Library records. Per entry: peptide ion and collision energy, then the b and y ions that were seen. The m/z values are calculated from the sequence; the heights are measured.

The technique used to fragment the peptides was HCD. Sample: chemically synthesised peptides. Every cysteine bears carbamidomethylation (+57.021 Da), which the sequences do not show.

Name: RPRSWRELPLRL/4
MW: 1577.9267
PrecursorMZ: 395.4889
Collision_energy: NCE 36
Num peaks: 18
132.102 9 y1
205.635 9 b3++
249.674 12 y4++
254.161 12 b2
280.496 9 b6+++
288.203 29 y2
323.511 31 b7+++
342.190 13 b5++
361.205 20 b8+++
393.556 21 b9+++
401.287 32 y3
431.251 13 b10+++
474.949 22 y11+++
498.340 100 y4
585.343 11 y9++
611.424 12 y5
683.374 4 b5
740.466 9 y6

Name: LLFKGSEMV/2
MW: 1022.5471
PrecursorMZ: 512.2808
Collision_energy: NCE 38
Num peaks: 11
118.086 100 y1
227.175 75 b2
249.127 35 y2
502.339 4 b4
559.360 13 b5
646.392 13 b6
650.318 31 y6
775.435 33 b7
797.386 45 y7
906.475 4 b8
910.470 7 y8

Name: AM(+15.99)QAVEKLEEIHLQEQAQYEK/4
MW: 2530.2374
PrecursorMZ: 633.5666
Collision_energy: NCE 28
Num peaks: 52
147.113 12 y1
219.080 49 b2
276.155 6 y2
284.142 1 y4++
319.661 1 y5++
347.138 14 b3
387.694 1 b7++
418.175 11 b4
439.219 9 y3
444.236 2 b8++
465.903 3 b12+++
503.597 1 b13+++
508.758 3 b9++
512.241 2 y8++
517.244 6 b5
546.284 3 b14+++
567.277 6 y4
568.783 6 y9++
573.279 1 b10++
586.628 4 y14+++
589.298 6 b15+++
629.327 34 y15+++
629.821 23 b11++
631.984 2 b16+++
637.312 12 y10++
638.314 13 y5
655.663 1 b17+++
672.341 9 y16+++
693.854 20 y11++
698.349 5 b18+++
698.350 5 b12++
705.364 21 y17+++
729.043 44 y18+++
754.893 2 b13++
758.376 11 y12++
771.729 100 y19+++
818.922 2 b14++
820.741 24 y20+++
822.897 22 y13++
879.439 18 y14++
883.443 3 b15++
895.416 10 y7
943.486 6 y15++
947.472 2 b16++
982.991 1 b17++
1008.008 5 y16++
1023.474 9 y8
1047.020 2 b18++
1057.542 5 y17++
1136.558 7 y9
1258.635 1 b11
1273.617 1 y10

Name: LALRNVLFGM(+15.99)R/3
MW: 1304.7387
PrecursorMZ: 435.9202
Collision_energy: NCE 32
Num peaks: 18
175.119 22 y1
185.128 19 b2
263.626 9 y4++
284.682 4 b5++
298.213 1 b3
322.154 3 y2
334.216 6 b6++
379.176 45 y3
454.314 10 b4
504.774 3 y8++
526.244 100 y4
561.316 38 y9++
568.357 63 b5
596.835 45 y10++
639.328 13 y5
667.425 99 b6
780.509 20 b7
852.440 2 y7

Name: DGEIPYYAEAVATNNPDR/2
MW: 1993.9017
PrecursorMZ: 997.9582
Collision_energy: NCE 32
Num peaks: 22
173.056 24 b2
175.119 19 y1
302.098 100 b3
387.199 15 y3
415.182 6 b4
501.242 7 y4
512.235 2 b5
615.284 9 y5
716.332 21 y6
787.369 51 y7
790.871 6 y14++
847.413 2 y15++
886.438 28 y8
909.399 1 b8
940.445 1 y17++
957.475 37 y9
1086.517 32 y10
1109.479 1 b10
1157.555 48 y11
1320.618 34 y12
1483.681 13 y13
1580.734 85 y14

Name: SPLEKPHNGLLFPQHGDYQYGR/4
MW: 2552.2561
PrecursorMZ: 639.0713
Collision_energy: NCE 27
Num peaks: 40
175.119 4 y1
185.092 38 b2
232.140 2 y2
298.176 14 b3
395.216 14 b7++
396.224 2 b11+++
427.219 12 b4
445.247 2 b12+++
452.238 20 b8++
480.749 10 b9++
498.220 39 y8++
537.291 27 b10++
565.970 11 b15+++
584.978 6 b16+++
593.833 24 b11++
610.776 73 y10++
623.320 11 b17+++
666.990 27 y17+++
684.310 38 y11++
686.326 16 y5
709.689 27 y18+++
715.893 2 b13++
720.360 3 b19+++
740.852 45 y12++
752.703 52 y19+++
779.922 22 b14++
789.425 10 b7
790.398 100 y20+++
797.394 9 y13++
801.353 11 y6
822.749 8 y21+++
825.905 27 y14++
858.374 46 y7
882.926 16 y15++
951.456 4 y16++
995.433 21 y8
999.982 15 y17++
1186.658 3 b11
1220.544 8 y10
1333.726 3 b12

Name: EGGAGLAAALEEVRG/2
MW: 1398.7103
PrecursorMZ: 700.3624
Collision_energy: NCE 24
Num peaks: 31
187.071 2 b2
232.140 13 y2
244.093 8 b3
315.130 10 b4
331.209 10 y3
372.151 9 b5
458.248 3 y9++
460.251 16 y4
485.235 26 b6
514.790 1 y10++
543.301 2 y11++
556.273 18 b7
578.820 1 y12++
589.294 29 y5
607.330 4 y13++
627.310 14 b8
635.841 2 y14++
662.846 7 b14++
698.347 11 b9
702.378 38 y6
773.415 55 y7
811.431 6 b10
844.452 76 y8
915.489 100 y9
940.473 3 b11
1028.573 13 y10
1069.516 2 b12
1085.595 27 y11
1156.632 2 y12
1168.584 2 b13
1213.654 1 y13

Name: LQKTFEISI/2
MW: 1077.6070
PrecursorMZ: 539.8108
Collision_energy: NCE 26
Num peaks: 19
132.102 23 y1
219.134 100 y2
242.150 22 b2
332.218 6 y3
370.245 3 b3
374.205 4 b6++
430.747 10 b7++
461.261 2 y4
471.293 4 b4
474.263 19 b8++
483.269 2 y8++
608.329 1 y5
618.361 4 b5
709.377 1 y6
747.404 27 b6
837.472 33 y7
860.488 42 b7
947.520 16 b8
965.530 8 y8

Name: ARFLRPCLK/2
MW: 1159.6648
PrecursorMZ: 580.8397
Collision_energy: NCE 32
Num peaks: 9
147.113 96 y1
228.146 37 b2
260.197 20 y2
451.245 19 b7++
507.787 29 b8++
545.321 20 y8++
644.399 28 b5
786.465 29 y6
933.534 100 y7

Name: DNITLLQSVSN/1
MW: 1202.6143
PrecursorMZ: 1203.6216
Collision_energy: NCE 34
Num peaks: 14
133.061 5 y1
220.093 29 y2
230.077 85 b2
319.161 6 y3
343.161 75 b3
406.193 9 y4
444.209 100 b4
534.252 13 y5
557.293 74 b5
647.336 7 y6
670.377 52 b6
798.436 7 b7
885.468 7 b8
984.536 1 b9

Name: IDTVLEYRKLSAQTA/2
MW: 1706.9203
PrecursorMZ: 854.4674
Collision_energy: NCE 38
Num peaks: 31
191.103 17 y2
229.118 100 b2
319.161 3 y3
330.166 84 b3
429.234 17 b4
519.291 1 y9++
542.318 2 b5
616.356 2 b10++
640.354 2 y11++
659.872 1 b11++
671.361 2 b6
689.888 1 y12++
695.390 1 b12++
718.409 5 y7
740.412 2 y13++
759.420 2 b13++
797.925 1 y14++
834.424 1 b7
874.510 9 y8
990.525 4 b8
1037.574 26 y9
1118.620 11 b9
1166.616 27 y10
1231.704 4 b10
1279.700 40 y11
1318.737 3 b11
1378.769 9 y12
1389.774 4 b12
1479.817 7 y13
1517.832 2 b13
1594.844 5 y14

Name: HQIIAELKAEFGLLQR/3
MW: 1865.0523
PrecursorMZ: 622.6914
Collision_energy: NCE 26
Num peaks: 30
175.119 9 y1
266.125 58 b2
303.178 7 y2
346.690 2 b6++
367.221 2 y6++
379.209 18 b3
416.262 11 y3
467.279 4 b8++
492.293 12 b4
502.798 26 b9++
529.346 11 y4
531.309 30 y9++
563.330 10 b5
567.319 30 b10++
586.367 45 y5
587.851 53 y10++
640.854 7 b11++
652.372 3 y11++
687.891 18 y12++
692.373 65 b6
725.906 3 b13++
733.436 52 y6
744.433 36 y13++
782.448 2 b14++
800.975 95 y14++
805.457 65 b7
862.478 52 y7
865.004 58 y15++
933.515 100 y8
1061.610 14 y9

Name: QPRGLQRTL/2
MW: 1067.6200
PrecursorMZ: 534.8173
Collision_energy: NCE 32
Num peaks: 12
132.102 4 y1
233.150 8 y2
382.220 3 b3
389.251 6 y3
418.746 23 b7++
422.262 17 y7++
469.270 41 b8++
470.788 5 y8++
517.309 100 y4
552.325 3 b5
680.384 6 b6
687.415 17 y6